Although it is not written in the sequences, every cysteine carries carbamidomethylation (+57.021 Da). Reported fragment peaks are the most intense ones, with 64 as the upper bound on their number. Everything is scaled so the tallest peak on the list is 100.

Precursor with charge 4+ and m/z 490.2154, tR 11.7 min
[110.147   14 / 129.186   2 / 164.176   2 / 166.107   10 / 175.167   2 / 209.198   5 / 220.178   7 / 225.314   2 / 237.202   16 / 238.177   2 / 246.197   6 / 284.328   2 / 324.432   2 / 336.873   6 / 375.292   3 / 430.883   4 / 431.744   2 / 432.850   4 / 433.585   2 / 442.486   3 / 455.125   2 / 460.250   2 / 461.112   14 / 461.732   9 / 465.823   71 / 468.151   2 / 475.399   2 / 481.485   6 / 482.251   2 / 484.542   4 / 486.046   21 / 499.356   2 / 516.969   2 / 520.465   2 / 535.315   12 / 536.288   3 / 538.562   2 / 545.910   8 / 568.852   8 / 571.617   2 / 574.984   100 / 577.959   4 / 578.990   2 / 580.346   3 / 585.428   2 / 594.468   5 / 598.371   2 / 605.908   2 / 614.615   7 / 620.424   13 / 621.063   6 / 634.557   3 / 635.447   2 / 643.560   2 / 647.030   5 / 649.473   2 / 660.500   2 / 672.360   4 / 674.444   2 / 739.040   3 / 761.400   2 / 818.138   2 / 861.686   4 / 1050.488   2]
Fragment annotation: no assignments
Match: VHSGERPYACEHCEAR (60%) or another sequence or form (40%)
Precursor neutral mass: 1956.832 Da

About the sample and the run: Sample conditions: run type: standard. Ions fragmented via HCD. The peptides are synthetic standards.